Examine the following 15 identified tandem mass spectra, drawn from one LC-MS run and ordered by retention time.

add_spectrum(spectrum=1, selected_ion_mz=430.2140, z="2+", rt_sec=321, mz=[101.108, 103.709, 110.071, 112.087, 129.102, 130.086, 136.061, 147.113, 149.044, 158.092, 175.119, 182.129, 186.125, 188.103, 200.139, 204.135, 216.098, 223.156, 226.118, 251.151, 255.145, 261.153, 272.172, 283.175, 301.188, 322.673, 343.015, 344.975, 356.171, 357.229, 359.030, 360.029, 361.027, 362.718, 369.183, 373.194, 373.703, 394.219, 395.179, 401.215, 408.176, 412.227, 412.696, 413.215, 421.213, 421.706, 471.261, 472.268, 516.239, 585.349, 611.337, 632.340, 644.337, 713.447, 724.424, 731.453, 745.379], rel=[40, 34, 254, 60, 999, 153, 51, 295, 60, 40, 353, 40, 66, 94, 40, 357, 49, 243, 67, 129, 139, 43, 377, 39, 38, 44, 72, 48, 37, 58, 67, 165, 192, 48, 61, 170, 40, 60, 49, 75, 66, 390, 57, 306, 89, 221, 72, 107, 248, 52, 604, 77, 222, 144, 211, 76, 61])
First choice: NTKDEPR
How sure: strong, 90%
Next best: none close
Chemical formula: C34H58N12O14 | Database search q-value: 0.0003
Assigned peaks:
mz,ion
175.12,y1
272.17,y2
401.22,y3
516.24,y4
644.34,y5
322.67,y5^2+
745.38,y6
373.19,y6^2+
216.10,b2
158.09,y1-NH3
255.15,y2-NH3
188.10,a2
421.21,precursor-H2O^2+
421.71,precursor-NH3^2+
101.11,imm(K)
112.09,imm(R-NH3)

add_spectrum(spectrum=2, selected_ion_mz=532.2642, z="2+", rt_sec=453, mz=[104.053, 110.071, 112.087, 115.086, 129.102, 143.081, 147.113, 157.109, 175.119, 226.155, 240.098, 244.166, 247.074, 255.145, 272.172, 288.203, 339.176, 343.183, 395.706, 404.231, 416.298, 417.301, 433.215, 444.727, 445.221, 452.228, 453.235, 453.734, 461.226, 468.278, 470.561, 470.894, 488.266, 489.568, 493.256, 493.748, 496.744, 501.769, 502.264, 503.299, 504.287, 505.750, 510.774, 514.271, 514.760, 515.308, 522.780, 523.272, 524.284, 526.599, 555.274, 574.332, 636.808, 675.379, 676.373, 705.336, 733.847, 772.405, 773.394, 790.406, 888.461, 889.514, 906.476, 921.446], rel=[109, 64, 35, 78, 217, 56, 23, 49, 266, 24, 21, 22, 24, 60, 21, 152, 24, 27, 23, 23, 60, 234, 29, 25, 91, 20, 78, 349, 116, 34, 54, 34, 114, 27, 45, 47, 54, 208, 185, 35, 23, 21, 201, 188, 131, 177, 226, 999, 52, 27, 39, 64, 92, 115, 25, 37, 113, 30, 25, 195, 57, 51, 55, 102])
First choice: AAMDTAAREK
How sure: very strong, 99%
Next best: none close
Chemical formula: C42H74N14O16S | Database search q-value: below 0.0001
Assigned peaks:
mz,ion
147.11,y1
503.30,y4
574.33,y5
675.38,y6
790.41,y7
395.71,y7^2+
921.45,y8
461.23,y8^2+
496.74,y9^2+
143.08,b2
129.10,y1-H2O
115.09,a2
104.05,imm(M)
112.09,imm(R-NH3)

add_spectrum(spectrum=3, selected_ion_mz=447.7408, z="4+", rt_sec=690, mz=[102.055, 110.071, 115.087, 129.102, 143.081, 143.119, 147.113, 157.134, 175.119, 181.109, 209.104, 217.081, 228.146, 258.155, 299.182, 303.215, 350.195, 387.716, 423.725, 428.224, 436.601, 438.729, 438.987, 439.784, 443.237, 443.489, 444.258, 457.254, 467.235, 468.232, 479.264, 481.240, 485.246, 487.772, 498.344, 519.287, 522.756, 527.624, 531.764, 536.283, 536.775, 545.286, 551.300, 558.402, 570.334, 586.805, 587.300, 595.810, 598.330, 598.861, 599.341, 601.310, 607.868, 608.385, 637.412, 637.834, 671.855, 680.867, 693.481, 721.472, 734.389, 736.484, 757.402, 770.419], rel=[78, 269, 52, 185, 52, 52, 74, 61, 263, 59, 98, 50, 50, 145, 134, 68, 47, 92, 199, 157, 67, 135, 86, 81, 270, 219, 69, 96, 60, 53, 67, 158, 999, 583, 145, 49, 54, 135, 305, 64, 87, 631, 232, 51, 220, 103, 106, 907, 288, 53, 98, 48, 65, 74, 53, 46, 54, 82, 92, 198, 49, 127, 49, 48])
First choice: RAAEGLTDSIAERDRK
How sure: very strong, 99%
Next best: none close
Chemical formula: C72H126N26O27 | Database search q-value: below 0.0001
Assigned peaks:
mz,ion
147.11,y1
303.22,y2
387.72,y6^2+
444.26,y7^2+
487.77,y8^2+
545.29,y9^2+
595.81,y10^2+
680.87,y12^2+
228.15,b2
299.18,b3
428.22,b4
485.25,b5
598.33,b6
350.20,b7^2+
129.10,y1-H2O
757.40,y6-NH3
479.26,y8-NH3^2+
536.28,y9-H2O^2+
536.78,y9-NH3^2+
586.81,y10-H2O^2+
587.30,y10-NH3^2+
671.86,y12-H2O^2+
467.24,b5-H2O
457.25,a5
570.33,a6
443.24,precursor-H2O^4+
443.49,precursor-NH3^4+
115.09,internal AA-CO
143.08,internal AA
217.08,internal TD
102.06,imm(E)

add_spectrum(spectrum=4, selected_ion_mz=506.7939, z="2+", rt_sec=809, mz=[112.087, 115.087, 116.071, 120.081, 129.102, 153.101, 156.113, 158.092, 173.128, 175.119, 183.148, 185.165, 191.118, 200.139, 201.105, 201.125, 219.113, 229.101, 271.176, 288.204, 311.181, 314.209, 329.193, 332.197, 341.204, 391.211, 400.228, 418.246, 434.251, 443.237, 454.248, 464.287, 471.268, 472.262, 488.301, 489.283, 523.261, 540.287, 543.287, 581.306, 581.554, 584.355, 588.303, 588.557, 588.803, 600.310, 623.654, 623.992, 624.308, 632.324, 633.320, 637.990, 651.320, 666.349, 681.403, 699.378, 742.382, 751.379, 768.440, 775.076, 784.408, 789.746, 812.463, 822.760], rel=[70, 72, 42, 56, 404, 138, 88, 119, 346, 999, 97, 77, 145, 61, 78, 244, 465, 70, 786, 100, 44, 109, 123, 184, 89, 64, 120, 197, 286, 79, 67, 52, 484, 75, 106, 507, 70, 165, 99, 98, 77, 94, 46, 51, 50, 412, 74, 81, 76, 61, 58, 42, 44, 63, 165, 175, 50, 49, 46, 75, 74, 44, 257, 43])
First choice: TVLVGPNGAGK
How sure: very strong, 99%
Next best: none close
Chemical formula: C44H77N13O14 | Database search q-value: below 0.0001
Assigned peaks:
mz,ion
332.20,y4
543.29,y6
600.31,y7
699.38,y8
812.46,y9
201.13,b2
314.21,b3
681.40,b7
129.10,y1-H2O
173.13,a2

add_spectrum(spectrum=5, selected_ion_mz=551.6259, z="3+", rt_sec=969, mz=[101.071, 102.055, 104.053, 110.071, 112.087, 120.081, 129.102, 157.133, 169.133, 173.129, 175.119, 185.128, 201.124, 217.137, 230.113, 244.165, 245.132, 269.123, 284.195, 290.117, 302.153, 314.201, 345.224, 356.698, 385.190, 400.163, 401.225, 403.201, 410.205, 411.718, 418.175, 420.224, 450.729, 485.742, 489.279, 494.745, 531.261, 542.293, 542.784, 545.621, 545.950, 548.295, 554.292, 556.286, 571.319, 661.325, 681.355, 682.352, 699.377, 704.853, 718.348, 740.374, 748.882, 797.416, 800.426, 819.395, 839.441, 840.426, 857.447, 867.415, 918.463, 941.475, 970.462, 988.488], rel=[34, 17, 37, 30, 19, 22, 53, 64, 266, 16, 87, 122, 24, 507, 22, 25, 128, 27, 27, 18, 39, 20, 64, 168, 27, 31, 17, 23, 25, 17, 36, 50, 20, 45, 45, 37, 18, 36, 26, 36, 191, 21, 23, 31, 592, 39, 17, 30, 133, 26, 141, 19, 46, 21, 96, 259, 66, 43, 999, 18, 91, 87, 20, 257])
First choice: RKQELNGDFFSRR
How sure: strong, 90%
Next best: none close
Chemical formula: C71H113N25O21 | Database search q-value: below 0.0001
Assigned peaks:
mz,ion
175.12,y1
356.70,y5^2+
556.29,y9^2+
748.88,y12^2+
941.48,b8
401.23,y3-NH3
548.30,y4-NH3
867.42,y7-NH3
740.37,y12-NH3^2+
545.62,precursor-H2O^3+
545.95,precursor-NH3^3+
101.07,imm(Q)
102.06,imm(E)
112.09,imm(R-NH3)
120.08,imm(F)
Apparently also in the isolation window: IMGTQPEGIR, 2+, precursor 551.29. Ions: b2 245.13, b3 302.15, y3 345.22, b4 403.20, b5 531.26, y5 571.32, y6 699.38, y7 800.43, y8 857.45, y9 988.49

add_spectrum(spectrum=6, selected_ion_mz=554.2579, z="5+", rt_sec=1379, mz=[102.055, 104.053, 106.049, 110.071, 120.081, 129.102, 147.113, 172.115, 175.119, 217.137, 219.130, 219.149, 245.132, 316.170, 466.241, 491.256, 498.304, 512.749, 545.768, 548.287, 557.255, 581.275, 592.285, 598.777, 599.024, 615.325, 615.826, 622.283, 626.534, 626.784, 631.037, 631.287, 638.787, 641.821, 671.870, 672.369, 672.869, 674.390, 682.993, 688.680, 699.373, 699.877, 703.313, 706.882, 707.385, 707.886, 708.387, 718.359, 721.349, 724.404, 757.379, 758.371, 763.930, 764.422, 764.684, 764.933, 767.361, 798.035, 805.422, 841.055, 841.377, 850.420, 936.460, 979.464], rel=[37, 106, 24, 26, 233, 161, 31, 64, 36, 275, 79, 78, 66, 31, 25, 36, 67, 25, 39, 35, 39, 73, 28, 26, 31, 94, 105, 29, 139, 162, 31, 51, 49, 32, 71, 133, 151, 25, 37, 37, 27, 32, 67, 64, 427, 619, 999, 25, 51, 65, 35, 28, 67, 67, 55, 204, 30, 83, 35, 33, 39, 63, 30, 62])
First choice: FVETEDEREVKEDGYFRGDSGFR
How sure: strong, 90%
Next best: none close
Chemical formula: C120H175N33O43 | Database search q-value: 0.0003
Assigned peaks:
mz,ion
175.12,y1
466.24,y4
581.28,y5
638.79,y11^2+
703.31,y12^2+
767.36,y13^2+
682.99,y17^3+
721.35,y18^3+
798.04,y20^3+
841.06,y21^3+
219.15,a2
102.06,imm(E)
120.08,imm(F)

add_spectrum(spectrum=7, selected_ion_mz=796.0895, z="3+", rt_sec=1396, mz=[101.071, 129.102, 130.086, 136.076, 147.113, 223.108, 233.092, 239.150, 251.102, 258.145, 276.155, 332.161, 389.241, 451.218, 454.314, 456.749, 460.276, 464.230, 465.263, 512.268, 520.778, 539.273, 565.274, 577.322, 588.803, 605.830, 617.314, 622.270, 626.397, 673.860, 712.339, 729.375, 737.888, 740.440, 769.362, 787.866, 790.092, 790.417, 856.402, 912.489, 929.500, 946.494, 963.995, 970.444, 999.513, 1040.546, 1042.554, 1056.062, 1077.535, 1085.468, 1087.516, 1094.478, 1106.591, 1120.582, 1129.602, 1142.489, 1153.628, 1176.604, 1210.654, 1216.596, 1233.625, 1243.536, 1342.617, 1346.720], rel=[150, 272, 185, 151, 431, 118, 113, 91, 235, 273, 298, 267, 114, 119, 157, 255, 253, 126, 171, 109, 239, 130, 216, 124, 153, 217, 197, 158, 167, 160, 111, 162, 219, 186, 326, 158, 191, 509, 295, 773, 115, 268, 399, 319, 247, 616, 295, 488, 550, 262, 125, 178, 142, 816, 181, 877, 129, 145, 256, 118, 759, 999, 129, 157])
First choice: VRVVTANGDQLGVMNTRDALEK
How sure: very strong, 99%
Next best: none close
Chemical formula: C99H172N32O34S | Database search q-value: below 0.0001
Assigned peaks:
mz,ion
147.11,y1
276.16,y2
389.24,y3
460.28,y4
946.49,y8
1077.54,y9
539.27,y9^2+
1176.60,y10
588.80,y10^2+
1233.63,y11
617.31,y11^2+
1346.72,y12
673.86,y12^2+
737.89,y13^2+
454.31,b4
626.40,b6
740.44,b7
912.49,b9
456.75,b9^2+
1040.55,b10
520.78,b10^2+
1153.63,b11
577.32,b11^2+
1210.65,b12
605.83,b12^2+
964.00,b18^2+
999.51,b19^2+
1056.06,b20^2+
1120.58,b21^2+
129.10,y1-H2O
130.09,y1-NH3
258.15,y2-H2O
1216.60,y11-NH3
729.38,y13-NH3^2+
239.15,b2-NH3
512.27,b10-NH3^2+
790.09,precursor-H2O^3+
790.42,precursor-NH3^3+
101.07,imm(Q)
Apparently also in the isolation window: YSVTGDNSGFTGTMR, 2+, precursor 796.85. Ions: b2 251.10, b4 451.22, y4 464.23, y5 565.27, y7 769.36, y8 856.40, y9 970.44, y10 1085.47, y11 1142.49, y12 1243.54

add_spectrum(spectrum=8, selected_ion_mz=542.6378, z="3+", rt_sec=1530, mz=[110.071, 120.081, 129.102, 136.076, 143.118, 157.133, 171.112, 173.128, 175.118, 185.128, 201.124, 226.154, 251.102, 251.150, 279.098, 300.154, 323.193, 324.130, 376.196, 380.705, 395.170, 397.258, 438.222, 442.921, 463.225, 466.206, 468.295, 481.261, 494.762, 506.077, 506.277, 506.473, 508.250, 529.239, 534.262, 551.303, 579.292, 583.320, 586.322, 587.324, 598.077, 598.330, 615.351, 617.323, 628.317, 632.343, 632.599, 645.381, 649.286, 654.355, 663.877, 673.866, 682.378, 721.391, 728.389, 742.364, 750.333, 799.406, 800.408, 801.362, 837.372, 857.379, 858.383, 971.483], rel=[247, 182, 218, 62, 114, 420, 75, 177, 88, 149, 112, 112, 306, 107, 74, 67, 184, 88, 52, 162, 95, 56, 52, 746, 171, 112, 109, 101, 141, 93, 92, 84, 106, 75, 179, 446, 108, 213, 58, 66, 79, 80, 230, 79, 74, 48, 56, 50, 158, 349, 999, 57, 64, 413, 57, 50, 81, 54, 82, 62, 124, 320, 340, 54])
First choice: AIDPKLIDDLNSRR
How sure: very strong, 99%
Next best: none close
Chemical formula: C69H120N22O23 | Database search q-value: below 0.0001
Assigned peaks:
mz,ion
175.12,y1
645.38,y5
323.19,y5^2+
380.71,y6^2+
438.22,y7^2+
494.76,y8^2+
551.30,y9^2+
615.35,y10^2+
663.88,y11^2+
442.92,y11^3+
721.39,y12^2+
481.26,y12^3+
185.13,b2
300.15,b3
971.48,y8-NH3
157.13,a2
682.38,internal PKLIDD

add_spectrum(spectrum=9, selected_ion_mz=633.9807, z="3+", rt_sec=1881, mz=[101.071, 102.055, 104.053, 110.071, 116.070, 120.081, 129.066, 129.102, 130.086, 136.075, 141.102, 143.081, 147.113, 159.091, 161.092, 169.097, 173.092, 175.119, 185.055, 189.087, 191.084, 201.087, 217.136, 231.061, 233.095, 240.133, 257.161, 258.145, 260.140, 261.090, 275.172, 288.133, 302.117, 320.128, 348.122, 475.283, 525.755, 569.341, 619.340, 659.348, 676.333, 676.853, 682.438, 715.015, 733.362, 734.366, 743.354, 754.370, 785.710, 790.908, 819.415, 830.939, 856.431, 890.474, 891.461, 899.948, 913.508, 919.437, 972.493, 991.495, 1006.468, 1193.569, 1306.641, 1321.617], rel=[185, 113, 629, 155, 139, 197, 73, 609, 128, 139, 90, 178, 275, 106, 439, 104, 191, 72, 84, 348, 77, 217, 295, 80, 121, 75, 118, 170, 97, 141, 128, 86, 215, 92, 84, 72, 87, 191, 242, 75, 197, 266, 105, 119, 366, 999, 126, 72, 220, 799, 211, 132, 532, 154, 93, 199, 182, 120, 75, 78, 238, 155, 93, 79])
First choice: TSMIDDSFIRMQSIQK
How sure: very strong, 99%
Next best: none close
Chemical formula: C80H134N22O27S2 | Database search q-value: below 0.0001
Assigned peaks:
mz,ion
147.11,y1
275.17,y2
475.28,y4
619.34,y10^2+
676.85,y11^2+
734.37,y12^2+
790.91,y13^2+
856.43,y14^2+
899.95,y15^2+
189.09,b2
320.13,b3
129.10,y1-H2O
130.09,y1-NH3
257.16,y2-H2O
258.15,y2-NH3
302.12,b3-H2O
161.09,a2
231.06,internal DD
101.07,imm(Q)
104.05,imm(M)
120.08,imm(F)

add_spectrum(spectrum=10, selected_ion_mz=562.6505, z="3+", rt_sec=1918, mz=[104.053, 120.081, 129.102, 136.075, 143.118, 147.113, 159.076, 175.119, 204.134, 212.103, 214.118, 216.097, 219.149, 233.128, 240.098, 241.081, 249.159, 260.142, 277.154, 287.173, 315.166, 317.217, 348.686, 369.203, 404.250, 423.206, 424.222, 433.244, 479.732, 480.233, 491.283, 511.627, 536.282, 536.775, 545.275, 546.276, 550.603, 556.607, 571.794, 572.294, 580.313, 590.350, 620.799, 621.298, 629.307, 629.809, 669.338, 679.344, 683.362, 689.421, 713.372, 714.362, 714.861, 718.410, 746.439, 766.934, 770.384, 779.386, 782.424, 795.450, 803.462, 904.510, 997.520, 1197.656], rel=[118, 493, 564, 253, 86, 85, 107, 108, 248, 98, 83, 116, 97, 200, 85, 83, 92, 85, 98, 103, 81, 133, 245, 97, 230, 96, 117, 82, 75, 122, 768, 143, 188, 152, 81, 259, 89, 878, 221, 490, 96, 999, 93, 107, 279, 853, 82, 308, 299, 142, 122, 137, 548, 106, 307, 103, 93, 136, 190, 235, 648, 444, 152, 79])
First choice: MKYIFVTGGVVSSLGK
How sure: very strong, 99%
Next best: none close
Chemical formula: C78H128N18O21S | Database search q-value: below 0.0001
Assigned peaks:
mz,ion
147.11,y1
204.13,y2
317.22,y3
404.25,y4
491.28,y5
590.35,y6
689.42,y7
746.44,y8
803.46,y9
904.51,y10
260.14,b2
423.21,b3
212.10,b3^2+
536.28,b4
683.36,b5
782.42,b6
997.52,b9
129.10,y1-H2O
159.08,internal TG
214.12,internal GGV
216.10,internal TGG
249.16,internal YI-CO
277.15,internal YI
315.17,internal VTGG
424.22,internal YIF
104.05,imm(M)
120.08,imm(F)
136.08,imm(Y)

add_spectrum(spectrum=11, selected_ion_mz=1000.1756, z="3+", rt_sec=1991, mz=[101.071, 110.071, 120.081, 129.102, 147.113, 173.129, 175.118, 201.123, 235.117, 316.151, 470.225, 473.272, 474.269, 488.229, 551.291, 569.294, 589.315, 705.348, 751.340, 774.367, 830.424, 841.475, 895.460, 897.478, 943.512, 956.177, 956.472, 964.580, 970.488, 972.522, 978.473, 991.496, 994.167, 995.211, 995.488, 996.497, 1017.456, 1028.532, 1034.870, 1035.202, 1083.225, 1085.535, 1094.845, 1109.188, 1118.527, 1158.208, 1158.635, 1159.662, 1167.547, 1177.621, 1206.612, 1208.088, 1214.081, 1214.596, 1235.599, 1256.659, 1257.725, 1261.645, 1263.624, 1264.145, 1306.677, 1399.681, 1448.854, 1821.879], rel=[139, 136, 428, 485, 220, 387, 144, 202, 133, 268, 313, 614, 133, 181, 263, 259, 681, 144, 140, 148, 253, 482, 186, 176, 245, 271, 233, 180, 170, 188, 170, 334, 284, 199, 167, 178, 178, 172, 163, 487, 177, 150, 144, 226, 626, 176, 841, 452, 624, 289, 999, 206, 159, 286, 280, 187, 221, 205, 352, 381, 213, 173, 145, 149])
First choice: SLDATVPYYRDALGLGEPHIEEVPTQK
How sure: strong, 90%
Next best: none close
Chemical formula: C134H208N34O44 | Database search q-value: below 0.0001
Assigned peaks:
mz,ion
147.11,y1
473.27,y4
830.42,y7
943.51,y8
1177.62,y10
589.32,y10^2+
1306.68,y11
1206.61,y21^2+
201.12,b2
316.15,b3
488.23,b5
1821.88,b17
1214.08,b22^2+
1263.62,b23^2+
129.10,y1-H2O
470.23,b5-H2O
569.29,b6-H2O
173.13,a2
994.17,precursor-H2O^3+
101.07,imm(Q)
110.07,imm(H)

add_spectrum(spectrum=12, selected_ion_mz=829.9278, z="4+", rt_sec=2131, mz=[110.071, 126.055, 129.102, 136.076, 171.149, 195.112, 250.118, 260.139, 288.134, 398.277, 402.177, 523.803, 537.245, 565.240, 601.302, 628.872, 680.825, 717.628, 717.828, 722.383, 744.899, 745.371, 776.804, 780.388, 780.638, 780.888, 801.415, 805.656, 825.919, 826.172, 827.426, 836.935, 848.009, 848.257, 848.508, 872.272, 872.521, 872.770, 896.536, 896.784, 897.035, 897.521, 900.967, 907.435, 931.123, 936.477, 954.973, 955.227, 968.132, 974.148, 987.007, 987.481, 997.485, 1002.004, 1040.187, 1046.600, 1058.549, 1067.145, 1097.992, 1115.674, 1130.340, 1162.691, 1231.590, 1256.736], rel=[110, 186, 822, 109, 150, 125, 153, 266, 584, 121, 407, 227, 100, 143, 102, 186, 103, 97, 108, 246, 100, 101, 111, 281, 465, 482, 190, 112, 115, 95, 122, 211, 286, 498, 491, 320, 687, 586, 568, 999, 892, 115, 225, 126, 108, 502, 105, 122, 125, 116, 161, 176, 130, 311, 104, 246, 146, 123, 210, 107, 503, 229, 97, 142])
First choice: VVKAQTDLCNELMAQALKAQEEGRTEEVGR
How sure: strong, 90%
Next best: none close
Chemical formula: C137H234N42O49S2 | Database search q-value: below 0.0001
Assigned peaks:
mz,ion
680.83,y12^2+
801.42,y14^2+
836.94,y15^2+
900.97,y16^2+
936.48,y17^2+
1002.00,y18^2+
1058.55,y19^2+
1231.59,y22^2+
931.12,y25^3+
997.49,y27^3+
1040.19,y28^3+
780.39,y28^4+
398.28,b4
601.30,b11^2+
171.15,a2
780.64,y28^4+ 13C
780.89,y28^4+ 13C2
Apparently also in the isolation window: TWNYPPPPVIIRPQPPPPRPVPPSPIPLPVKPSLYRS, 5+, precursor 830.27. Ions: b2 288.13, b3 402.18, b4 565.24, y6 722.38, y9 1046.60, y11 1256.74

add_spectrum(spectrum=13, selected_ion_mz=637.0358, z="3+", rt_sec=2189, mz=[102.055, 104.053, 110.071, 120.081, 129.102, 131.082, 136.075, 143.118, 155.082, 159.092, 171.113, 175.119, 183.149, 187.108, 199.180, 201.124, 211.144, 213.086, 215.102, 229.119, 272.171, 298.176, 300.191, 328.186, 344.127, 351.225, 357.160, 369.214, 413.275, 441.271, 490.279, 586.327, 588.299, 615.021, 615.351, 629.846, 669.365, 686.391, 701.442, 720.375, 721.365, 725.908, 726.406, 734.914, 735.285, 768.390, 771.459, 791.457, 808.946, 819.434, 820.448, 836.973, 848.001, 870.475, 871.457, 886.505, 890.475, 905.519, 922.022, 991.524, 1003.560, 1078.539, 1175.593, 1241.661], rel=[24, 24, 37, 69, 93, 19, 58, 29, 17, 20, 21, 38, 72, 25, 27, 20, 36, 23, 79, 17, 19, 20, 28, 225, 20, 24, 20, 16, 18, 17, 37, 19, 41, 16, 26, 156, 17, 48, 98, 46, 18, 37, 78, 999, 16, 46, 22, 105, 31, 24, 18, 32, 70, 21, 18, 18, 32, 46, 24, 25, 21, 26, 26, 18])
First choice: VDIIPISALNGDGISRLR
How sure: very strong, 99%
Next best: none close
Chemical formula: C83H145N25O26 | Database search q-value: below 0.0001
Assigned peaks:
mz,ion
175.12,y1
701.44,y6
351.23,y6^2+
586.33,y11^2+
629.85,y12^2+
686.39,y13^2+
734.91,y14^2+
791.46,y15^2+
848.00,y16^2+
905.52,y17^2+
215.10,b2
328.19,b3
441.27,b4
1241.66,y12-NH3
725.91,y14-H2O^2+
726.41,y14-NH3^2+
187.11,a2
300.19,a3
413.28,a4
143.12,internal GI-CO
171.11,internal GI
183.15,internal IP-CO
201.12,internal IS
211.14,internal IP
229.12,internal DI
298.18,internal PIS
369.21,internal PISA

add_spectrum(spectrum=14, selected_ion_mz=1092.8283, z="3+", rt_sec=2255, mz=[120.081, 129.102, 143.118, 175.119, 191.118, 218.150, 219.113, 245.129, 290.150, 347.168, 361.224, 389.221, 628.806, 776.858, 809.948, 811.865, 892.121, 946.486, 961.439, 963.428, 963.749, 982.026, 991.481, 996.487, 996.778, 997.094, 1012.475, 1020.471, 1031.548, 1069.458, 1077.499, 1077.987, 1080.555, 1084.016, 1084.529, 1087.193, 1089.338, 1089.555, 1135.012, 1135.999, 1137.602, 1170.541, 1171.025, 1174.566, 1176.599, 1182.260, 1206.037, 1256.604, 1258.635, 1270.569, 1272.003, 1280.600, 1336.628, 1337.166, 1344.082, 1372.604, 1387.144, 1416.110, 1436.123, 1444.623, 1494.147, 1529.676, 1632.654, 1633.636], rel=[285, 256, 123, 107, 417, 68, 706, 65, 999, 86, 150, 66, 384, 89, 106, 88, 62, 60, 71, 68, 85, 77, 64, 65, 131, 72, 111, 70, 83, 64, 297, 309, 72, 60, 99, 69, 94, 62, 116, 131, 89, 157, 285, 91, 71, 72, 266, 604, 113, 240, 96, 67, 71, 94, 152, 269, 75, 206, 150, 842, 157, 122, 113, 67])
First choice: AFAVGSGFEAADMTGLEHNDPFYMQGCRVR
How sure: very strong, 99%
Next best: none close
Chemical formula: C142H210N40O44S3 | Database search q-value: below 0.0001
Assigned peaks:
mz,ion
175.12,y1
1012.48,y8
1256.60,y10
628.81,y10^2+
811.87,y13^2+
961.44,y16^2+
1077.50,y18^2+
1135.01,y19^2+
1170.54,y20^2+
1206.04,y21^2+
1270.57,y22^2+
1416.11,y25^2+
1444.62,y26^2+
1494.15,y27^2+
1529.68,y28^2+
219.11,b2
290.15,b3
389.22,b4
1344.08,b25^2+
1372.60,b26^2+
1436.12,y26-NH3^2+
191.12,a2
361.22,a4
245.13,internal PF
120.08,imm(F)

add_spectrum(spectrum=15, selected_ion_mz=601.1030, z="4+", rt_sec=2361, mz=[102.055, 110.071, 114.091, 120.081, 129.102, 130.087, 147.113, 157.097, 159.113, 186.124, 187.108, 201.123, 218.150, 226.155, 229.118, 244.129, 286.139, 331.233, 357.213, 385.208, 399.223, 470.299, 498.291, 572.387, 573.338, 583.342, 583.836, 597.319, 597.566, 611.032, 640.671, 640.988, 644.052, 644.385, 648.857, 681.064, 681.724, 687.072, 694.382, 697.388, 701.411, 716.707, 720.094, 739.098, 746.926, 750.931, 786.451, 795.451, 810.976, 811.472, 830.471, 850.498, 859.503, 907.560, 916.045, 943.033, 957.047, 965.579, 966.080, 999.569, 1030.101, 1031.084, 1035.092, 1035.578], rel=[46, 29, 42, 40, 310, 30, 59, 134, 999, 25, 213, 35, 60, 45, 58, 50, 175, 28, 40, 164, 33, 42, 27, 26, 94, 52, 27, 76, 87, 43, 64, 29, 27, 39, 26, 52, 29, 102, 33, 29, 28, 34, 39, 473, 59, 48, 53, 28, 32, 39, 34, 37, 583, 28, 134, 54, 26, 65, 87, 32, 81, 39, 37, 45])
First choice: SVGVEVLPKVLDEEVARLHLAK
How sure: very strong, 99%
Next best: none close
Chemical formula: C108H185N29O32 | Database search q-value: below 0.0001
Assigned peaks:
mz,ion
147.11,y1
218.15,y2
331.23,y3
583.34,y10^2+
697.39,y12^2+
746.93,y13^2+
498.29,y13^3+
810.98,y14^2+
859.50,y15^2+
573.34,y15^3+
916.05,y16^2+
611.03,y16^3+
965.58,y17^2+
644.05,y17^3+
1030.10,y18^2+
687.07,y18^3+
720.09,y19^3+
739.10,y20^3+
187.11,b2
244.13,b3
129.10,y1-H2O
130.09,y1-NH3
201.12,y2-NH3
850.50,y15-H2O^2+
159.11,a2
157.10,internal VG
226.16,internal PK
229.12,internal VE
286.14,internal GVE
385.21,internal VGVE
102.06,imm(E)
110.07,imm(H)
644.39,y17^3+ 13C
811.47,y14^2+ 13C
966.08,y17^2+ 13C

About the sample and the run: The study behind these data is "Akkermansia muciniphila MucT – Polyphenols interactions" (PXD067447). Sample source (organism): Akkermansia muciniphila ATCC BAA-835. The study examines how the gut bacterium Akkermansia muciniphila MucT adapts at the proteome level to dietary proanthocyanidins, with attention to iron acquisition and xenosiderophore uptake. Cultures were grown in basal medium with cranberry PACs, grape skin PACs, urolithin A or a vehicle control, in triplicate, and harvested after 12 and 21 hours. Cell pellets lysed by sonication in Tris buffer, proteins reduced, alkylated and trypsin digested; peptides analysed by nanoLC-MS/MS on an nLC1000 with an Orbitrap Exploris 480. Sample conditions: strain: MucT (ATCC BAA-835); material: cells; medium: basal medium; treatment: vehicle control; time: 21 h. The enzyme used for digestion was trypsin. For these measurements the instrument was Orbitrap Exploris 480 and fragmentation was done by HCD.